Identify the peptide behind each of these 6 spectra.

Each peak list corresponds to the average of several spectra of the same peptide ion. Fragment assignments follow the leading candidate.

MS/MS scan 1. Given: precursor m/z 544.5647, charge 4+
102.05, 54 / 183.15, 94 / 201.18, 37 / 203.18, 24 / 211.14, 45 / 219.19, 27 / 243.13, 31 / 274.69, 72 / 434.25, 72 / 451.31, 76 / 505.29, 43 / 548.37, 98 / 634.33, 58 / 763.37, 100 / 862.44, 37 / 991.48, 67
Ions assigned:
  102.05 immonium E
  183.15 int(PI-28)
  211.14 int(PI)
  243.13 int(LE)
  274.69 y2^2
  434.25 b1
  451.31 y1
  505.29 b2
  548.37 y2
  634.33 b3
  763.37 b4
  862.44 b5
  991.48 b6
Suggested sequence: [+304.2054]-EAEEVEPILEALPK[+304.2054] - 0.99
Modifications: an iTRAQ 8-plex tag on the N-terminus and an iTRAQ 8-plex tag on K14; Monoisotopic mass: 2174.2296 Da; Protein: Chloroplast stem-loop binding protein of 41 kDa b, chloroplastic (CSP41B, Q9SA52); Residues: 141-154; Stretches of unproven order: P7-L12

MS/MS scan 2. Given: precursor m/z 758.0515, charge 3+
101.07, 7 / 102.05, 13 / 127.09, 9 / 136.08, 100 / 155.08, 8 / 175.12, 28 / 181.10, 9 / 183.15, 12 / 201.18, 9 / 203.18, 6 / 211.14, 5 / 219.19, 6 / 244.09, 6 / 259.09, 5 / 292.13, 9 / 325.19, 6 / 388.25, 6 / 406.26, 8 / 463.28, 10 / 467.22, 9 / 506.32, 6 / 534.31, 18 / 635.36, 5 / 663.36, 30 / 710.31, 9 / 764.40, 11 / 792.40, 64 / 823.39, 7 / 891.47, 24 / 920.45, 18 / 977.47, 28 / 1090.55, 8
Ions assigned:
  101.07 immonium Q
  102.05 immonium E
  127.09 int(GP-28)
  136.08 immonium Y
  155.08 int(GP)
  175.12 y1
  183.15 int(PL-28)
  211.14 int(PL)
  244.09 int(NE)
  259.09 int(EE)
  292.13 int(YQ)
  325.19 int(PLN)
  406.26 b1
  463.28 b2
  467.22 y3
  506.32 a3
  534.31 b3
  635.36 a4
  663.36 b4
  710.31 y5
  764.40 a5
  792.40 b5
  823.39 y6
  891.47 b6
  920.45 y7
  977.47 y8
  1090.55 y9
Suggested sequence: [+304.2054]-TGAEEVYQLGPLNEYER - 0.99
Modifications: an iTRAQ 8-plex tag on the N-terminus; Monoisotopic mass: 2271.1326 Da; Protein: Malate dehydrogenase 2, peroxisomal (PMDH2, Q9ZP05); Residues: 315-331; Stretches of unproven order: Y7-Q8, N13-E14, Y15-E16

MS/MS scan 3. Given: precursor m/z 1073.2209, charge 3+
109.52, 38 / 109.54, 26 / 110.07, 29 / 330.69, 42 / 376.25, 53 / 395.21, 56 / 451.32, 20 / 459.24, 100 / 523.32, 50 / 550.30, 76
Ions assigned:
  110.07 immonium H
  330.69 b3^2
  376.25 b1
  395.21 b4^2
  451.32 y1
  459.24 b5^2
  523.32 b2
  550.30 b7-18^2
Suggested sequence: [+304.2054]-AFHEQLSVAEITNSAFEPASMMAK[+304.2054] - 0.90
Modifications: an iTRAQ 8-plex tag on the N-terminus and an iTRAQ 8-plex tag on K24; Monoisotopic mass: 3216.6409 Da; Stretches of unproven order: L6-A23

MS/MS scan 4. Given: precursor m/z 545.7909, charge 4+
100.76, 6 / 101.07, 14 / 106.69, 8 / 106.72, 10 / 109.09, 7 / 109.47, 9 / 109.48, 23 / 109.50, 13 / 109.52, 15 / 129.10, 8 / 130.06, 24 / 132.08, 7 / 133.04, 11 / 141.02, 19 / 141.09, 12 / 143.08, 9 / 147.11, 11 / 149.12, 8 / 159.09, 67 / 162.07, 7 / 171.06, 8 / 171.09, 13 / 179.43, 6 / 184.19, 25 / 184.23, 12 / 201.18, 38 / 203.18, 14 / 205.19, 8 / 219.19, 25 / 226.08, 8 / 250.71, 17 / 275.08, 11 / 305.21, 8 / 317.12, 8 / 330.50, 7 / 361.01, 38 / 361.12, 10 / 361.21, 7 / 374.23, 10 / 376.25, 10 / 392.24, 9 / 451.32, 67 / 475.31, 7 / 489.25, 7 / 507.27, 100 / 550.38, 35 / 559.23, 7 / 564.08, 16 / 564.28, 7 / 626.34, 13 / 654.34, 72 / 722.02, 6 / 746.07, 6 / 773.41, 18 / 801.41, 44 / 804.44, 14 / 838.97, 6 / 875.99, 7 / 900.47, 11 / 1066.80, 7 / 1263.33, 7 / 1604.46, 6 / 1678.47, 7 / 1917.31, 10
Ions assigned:
  101.07 immonium Q
  133.04 immonium C(cam)
  143.08 int(AA)
  159.09 immonium W
  275.08 int(NC[+57.0215])
  305.21 tag ion
  392.24 b1
  451.32 y1
  489.25 b2-18
  507.27 b2
  550.38 y2
  626.34 a3
  654.34 b3
  773.41 a4
  801.41 b4
  900.47 b5
Suggested sequence: [+304.2054]-SDFFVAAQNC[+57.0215]WVK[+304.2054] - 0.99
Modifications: an iTRAQ 8-plex tag on the N-terminus, carbamidomethylation on C10 and an iTRAQ 8-plex tag on K13; Monoisotopic mass: 2179.1346 Da; Protein: Triosephosphate isomerase, cytosolic (CTIMC, P48491); Residues: 58-70; Stretches of unproven order: A6-W11

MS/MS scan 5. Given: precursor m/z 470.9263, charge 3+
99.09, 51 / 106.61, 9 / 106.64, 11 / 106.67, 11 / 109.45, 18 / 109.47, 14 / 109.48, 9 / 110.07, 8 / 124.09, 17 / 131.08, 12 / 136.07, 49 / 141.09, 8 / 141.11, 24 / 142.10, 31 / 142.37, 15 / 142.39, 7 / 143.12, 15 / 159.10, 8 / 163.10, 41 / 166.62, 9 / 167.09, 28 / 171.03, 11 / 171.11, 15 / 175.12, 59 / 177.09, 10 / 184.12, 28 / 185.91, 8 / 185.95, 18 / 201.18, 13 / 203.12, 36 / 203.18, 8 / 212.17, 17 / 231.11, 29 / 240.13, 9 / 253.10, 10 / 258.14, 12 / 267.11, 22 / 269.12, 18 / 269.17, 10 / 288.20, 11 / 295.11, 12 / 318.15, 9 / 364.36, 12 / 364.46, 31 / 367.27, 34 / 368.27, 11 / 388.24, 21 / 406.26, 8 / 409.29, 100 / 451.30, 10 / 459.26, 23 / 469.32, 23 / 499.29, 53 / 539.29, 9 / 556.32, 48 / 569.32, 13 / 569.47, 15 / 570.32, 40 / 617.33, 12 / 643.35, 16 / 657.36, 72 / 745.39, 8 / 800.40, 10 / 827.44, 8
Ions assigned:
  136.07 immonium Y
  175.12 y1
  288.20 y2
  406.26 b1
  459.26 y4
  569.32 b2
  617.33 y6
  745.39 y7
Suggested sequence: [+304.2054]-TYPQSAGNIR - 0.90
Modifications: an iTRAQ 8-plex tag on the N-terminus; Monoisotopic mass: 1409.7570 Da; Protein: Eukaryotic translation initiation factor 5A-2 (ELF5A-2, Q93VP3); Residues: 18-27; Stretches of unproven order: S5-A6, G7-N8

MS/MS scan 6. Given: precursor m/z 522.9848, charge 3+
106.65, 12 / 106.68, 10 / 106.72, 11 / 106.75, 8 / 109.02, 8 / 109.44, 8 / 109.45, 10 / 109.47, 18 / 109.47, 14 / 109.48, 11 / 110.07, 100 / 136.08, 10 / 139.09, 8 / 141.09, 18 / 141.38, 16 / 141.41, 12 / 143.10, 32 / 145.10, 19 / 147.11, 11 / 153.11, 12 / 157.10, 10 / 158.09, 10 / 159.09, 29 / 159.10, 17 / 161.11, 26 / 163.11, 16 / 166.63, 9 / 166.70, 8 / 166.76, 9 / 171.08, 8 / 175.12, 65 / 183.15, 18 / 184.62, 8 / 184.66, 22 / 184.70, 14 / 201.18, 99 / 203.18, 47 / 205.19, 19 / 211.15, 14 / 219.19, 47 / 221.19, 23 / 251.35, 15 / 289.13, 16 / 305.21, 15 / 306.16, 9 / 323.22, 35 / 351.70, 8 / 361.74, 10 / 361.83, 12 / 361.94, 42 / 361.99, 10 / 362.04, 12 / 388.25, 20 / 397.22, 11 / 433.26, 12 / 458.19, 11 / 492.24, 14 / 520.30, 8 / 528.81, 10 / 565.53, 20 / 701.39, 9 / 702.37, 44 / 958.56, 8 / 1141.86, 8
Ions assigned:
  158.09 y1-17
  159.09 immonium W
  175.12 y1
  289.13 y2-17
  305.21 tag ion
  306.16 y2
  351.70 y5^2
  492.24 y3
  702.37 y5
Suggested sequence: [+304.2054]-QK[+304.2054]PIWMR - 0.99
Modifications: an iTRAQ 8-plex tag on the N-terminus and an iTRAQ 8-plex tag on K2; Monoisotopic mass: 1565.9326 Da; Stretches of unproven order: Q1-K2, P3-I4

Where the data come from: The sample under study is from Arabidopsis thaliana. The method of fragmentation was HCD.